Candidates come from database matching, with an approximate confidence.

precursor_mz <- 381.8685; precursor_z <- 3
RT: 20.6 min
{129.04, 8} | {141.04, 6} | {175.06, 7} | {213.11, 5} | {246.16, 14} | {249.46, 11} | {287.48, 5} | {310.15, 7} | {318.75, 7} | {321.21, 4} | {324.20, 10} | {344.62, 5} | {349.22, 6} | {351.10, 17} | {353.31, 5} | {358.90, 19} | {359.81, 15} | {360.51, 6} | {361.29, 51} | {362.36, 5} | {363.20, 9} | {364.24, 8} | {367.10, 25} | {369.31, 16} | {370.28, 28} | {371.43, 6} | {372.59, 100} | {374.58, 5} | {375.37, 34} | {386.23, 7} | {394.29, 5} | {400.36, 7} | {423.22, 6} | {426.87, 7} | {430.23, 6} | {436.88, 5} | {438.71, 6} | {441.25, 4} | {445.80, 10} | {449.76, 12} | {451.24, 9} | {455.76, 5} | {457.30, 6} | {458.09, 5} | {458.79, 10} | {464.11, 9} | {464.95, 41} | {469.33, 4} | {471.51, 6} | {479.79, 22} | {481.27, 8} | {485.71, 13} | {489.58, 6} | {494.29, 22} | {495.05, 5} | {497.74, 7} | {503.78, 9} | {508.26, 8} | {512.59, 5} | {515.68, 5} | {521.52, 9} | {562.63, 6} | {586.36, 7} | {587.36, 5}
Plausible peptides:
* K(cam)IEAHFDAR - uncertain
* (cam)-KIEAHFDAR - outside chance
* KIE(cam)AHFDAR - outside chance
The site of the modification is ambiguous.
Fragment assignments (first sequence):
175.06 y1
246.16 y2
358.90 y6++
361.29 y3
362.36 y3 iso1
449.76 b7++
479.79 y8++
481.27 b4-H2O
485.71 b8++
508.26 y4

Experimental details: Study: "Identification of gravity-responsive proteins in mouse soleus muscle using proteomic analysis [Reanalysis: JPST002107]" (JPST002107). In terms of species, the sample is from Mus musculus. Sample details: strain: C57BL/6J; material: soleus muscle; treatment: hindlimb unloading. Enzyme used for proteolysis: trypsin. What were the spectra measured on? LTQ Orbitrap Elite. Fragments were measured at unit resolution, so match them within 0.5 m/z.